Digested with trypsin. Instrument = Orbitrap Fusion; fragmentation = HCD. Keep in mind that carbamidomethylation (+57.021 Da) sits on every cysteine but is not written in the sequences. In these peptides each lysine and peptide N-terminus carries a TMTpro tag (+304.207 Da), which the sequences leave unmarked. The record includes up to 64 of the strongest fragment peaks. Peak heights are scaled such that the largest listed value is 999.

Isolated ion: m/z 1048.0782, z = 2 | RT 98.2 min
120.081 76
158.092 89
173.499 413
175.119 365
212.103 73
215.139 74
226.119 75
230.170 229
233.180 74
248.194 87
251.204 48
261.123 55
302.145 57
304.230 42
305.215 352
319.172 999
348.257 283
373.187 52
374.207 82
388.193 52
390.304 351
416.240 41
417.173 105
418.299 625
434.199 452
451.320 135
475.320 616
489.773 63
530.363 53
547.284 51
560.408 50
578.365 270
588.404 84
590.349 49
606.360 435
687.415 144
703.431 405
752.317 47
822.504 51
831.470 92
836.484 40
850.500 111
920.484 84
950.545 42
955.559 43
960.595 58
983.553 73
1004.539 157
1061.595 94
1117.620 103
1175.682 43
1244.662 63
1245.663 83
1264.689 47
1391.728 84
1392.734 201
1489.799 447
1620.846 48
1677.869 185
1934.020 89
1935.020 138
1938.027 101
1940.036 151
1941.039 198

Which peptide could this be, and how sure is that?
LGMPQFLSTEAQSLLR (confidence 99%)

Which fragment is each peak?
120.081 = imm. F, 158.092 = y1-NH3+, 175.119 = y1+, 226.119 = PQ internal, 305.215 = cleaved tag, 373.187 = PQF internal, 390.304 = a1+, 418.299 = b1+, 475.320 = b2+, 578.365 = a3+, 606.360 = b3+, 687.415 = y6+, 831.470 = b5+, 1004.539 = y9+, 1117.620 = y10+, 1264.689 = y11+, 1391.728 = b10-NH3+, 1489.799 = y13+, 1620.846 = y14+, 1677.869 = y15+
Probable co-eluting peptide: LGLDFPNLPYLIDGSR [z=2] - 319.172 = y3+, 434.199 = y4+, 547.284 = y5+, 588.404 = b3+, 703.431 = b4+, 850.500 = b5+, 920.484 = y8+, 1061.595 = b7+, 1244.662 = y11+